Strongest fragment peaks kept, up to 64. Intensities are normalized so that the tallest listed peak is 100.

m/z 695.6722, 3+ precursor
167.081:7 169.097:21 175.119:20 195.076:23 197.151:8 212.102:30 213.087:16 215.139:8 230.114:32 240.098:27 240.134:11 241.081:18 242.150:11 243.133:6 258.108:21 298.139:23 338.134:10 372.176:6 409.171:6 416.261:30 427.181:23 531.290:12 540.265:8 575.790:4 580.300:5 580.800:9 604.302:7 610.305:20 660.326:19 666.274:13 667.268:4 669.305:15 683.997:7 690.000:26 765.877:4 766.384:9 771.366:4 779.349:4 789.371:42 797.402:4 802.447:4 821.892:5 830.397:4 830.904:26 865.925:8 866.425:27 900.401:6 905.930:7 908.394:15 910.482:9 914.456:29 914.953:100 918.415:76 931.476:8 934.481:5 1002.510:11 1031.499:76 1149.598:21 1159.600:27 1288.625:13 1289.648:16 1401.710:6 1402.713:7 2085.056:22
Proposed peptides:
#1 QEPAEELEKLEEEDLQR - 0.99
PTMs: none
Formula: C87H141N23O36
Error: +1.8 ppm
Explained intensity: 66%
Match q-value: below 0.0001
Order not shown by the fragments: Q1-E2, L15-Q16
Assigned peaks:
1031.499	y8
918.415	y7
789.371	y6
230.114	a2
416.261	y3
914.456	y15^2
240.098	b2-H2O
1159.600	y9
690.000	precursor-NH3^3
298.139	internal EPA
427.181	internal EPAE
1149.598	b10-H2O
258.108	b2
169.097	internal PA
175.119	y1
660.326	y5
241.081	b2-NH3
669.305	internal PAEELE
908.394	b8-H2O
666.274	b6-H2O
1288.625	y10
531.290	y4
242.150	internal LQ
338.134	b3-NH3
540.265	internal PAEEL
865.925	y14^2
215.139	internal EL-CO
905.930	y15-NH3^2
1402.713	y11 13C
1401.710	y11
372.176	internal EEL
409.171	b4-NH3
900.401	y7-H2O
243.133	internal EL
821.892	y13-NH3^2
580.300	y9^2
779.349	b7-H2O
667.268	b6-NH3
765.877	y12^2
771.366	y6-H2O
830.397	y13^2
575.790	b10-NH3^2

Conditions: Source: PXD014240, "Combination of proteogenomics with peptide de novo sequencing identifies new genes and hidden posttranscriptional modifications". Sample origin: Sordaria macrospora. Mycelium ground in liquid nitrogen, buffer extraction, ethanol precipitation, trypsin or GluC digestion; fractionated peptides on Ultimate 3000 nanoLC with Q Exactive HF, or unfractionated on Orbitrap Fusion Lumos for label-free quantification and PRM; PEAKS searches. Enzyme: trypsin.